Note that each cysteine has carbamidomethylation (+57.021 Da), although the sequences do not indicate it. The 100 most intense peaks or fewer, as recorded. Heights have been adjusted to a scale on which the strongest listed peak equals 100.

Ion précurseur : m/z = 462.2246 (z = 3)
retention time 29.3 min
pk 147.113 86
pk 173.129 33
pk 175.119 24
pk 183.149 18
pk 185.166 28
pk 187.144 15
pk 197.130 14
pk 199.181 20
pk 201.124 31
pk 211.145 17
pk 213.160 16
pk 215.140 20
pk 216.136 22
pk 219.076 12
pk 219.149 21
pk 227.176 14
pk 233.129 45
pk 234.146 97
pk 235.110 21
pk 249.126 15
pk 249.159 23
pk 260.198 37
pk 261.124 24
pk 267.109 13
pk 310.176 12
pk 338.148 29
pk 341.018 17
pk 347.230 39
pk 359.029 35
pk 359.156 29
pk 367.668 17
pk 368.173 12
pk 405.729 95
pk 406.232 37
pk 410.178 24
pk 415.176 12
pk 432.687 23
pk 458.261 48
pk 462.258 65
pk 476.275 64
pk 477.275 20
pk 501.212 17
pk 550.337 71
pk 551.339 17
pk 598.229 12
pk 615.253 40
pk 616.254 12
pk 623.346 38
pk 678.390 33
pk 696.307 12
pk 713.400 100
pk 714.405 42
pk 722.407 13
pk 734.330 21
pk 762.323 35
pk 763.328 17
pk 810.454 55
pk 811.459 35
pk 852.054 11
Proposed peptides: {"AEHYNFFELSK": "99%"}
Mods: none; Formula: C65H89N15O19; Mass error: +4.4 ppm; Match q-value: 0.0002; Residues whose order the peaks leave open: A1-H3
Assigned peaks: y_1 147.113; y_2-H2O 216.136; y_2 234.146; b_3 338.148; y_3 347.230; int HYN 415.176; y_4-H2O 458.261; y_4 476.275; y_4 iso1 477.275; b_4 501.212; b_5-NH3 598.229; b_5 615.253; b_5 iso1 616.254; y_5 623.346; a_6 734.330; b_6 762.323; b_6 iso1 763.328

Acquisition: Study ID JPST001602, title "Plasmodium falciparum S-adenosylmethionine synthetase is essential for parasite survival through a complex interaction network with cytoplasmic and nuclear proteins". Conditions of this sample: organism: Plasmodium falciparum; strain: NF54; extract: streptavidin pull-down of biotinylated proteins; method: nanoLC-MS/MS Orbitrap Exploris 480 DDA positive mode. The proteins had been digested by trypsin. Fragmentation type: HCD.